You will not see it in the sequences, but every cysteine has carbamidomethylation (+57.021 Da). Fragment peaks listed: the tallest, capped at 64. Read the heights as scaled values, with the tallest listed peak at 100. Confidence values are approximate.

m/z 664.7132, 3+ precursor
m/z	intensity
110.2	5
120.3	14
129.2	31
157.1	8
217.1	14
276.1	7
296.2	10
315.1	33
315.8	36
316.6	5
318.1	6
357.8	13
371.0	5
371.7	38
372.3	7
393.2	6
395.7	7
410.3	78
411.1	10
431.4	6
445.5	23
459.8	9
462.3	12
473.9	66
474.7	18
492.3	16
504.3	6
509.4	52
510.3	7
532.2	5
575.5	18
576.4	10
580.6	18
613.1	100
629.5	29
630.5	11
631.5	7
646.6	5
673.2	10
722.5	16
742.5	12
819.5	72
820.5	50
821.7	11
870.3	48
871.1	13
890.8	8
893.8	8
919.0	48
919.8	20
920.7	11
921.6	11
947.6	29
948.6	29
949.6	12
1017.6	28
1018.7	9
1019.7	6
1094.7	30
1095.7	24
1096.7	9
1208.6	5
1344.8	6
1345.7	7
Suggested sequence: GVPPVVVHLFGAPFITWR (near certain)
Modified residues: none
Molecular formula: C99H146N24O20
Intensity explained: 45%
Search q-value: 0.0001
Matched peaks:
613.1 → y16+++
410.3 → y6++
819.5 → y6
870.3 → y15++
919.0 → y16++
129.2 → a2
1094.7 → y9
947.6 → y8
1095.7 → y9 iso1
575.5 → y4
580.6 → y15+++
722.5 → y5
120.3 → imm F
462.3 → y3
673.2 → y11++
157.1 → b2
1344.8 → y11
393.2 → b8++
110.2 → imm H

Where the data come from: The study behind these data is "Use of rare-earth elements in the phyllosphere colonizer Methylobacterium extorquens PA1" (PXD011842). organism=Methylorubrum extorquens PA1. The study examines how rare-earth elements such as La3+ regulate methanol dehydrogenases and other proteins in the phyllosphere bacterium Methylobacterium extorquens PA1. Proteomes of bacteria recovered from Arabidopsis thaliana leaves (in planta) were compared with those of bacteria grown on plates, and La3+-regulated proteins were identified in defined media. Proteins were subjected to digestion with trypsin. Instrument and fragmentation method: Orbitrap Fusion, HCD. Fragments were measured at unit resolution, so match them within 0.5 m/z.